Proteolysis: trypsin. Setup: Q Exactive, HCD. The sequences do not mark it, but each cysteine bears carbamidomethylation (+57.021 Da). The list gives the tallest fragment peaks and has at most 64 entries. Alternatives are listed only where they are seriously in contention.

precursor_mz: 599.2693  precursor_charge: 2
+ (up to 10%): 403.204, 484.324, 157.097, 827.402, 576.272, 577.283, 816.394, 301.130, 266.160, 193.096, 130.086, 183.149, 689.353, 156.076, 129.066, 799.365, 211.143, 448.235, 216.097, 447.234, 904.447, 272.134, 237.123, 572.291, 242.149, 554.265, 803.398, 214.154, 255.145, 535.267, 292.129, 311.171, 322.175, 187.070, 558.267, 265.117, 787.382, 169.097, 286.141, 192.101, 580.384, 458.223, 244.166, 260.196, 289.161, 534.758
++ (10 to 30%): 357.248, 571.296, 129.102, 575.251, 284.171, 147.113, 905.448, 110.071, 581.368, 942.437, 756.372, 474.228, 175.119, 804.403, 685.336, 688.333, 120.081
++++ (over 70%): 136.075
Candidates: {"FSM(+15.99)QLGDNNR": "90%"}
Calculated mass: 1196.5244 Da | Backbone bonds with an ion: 6 of 9 | Measured neutral mass: 1196.524 Da | Order not fixed by the main ion series: F1-M3, G6-D7
Identified fragments: imm. F (120.08) | y1+ (175.12) | y2-NH3+ (272.13) | y2+ (289.16) | y3+ (403.20) | y5+ (575.25) | y6+ (688.33) | y7-NH3+ (799.37) | y7+ (816.39)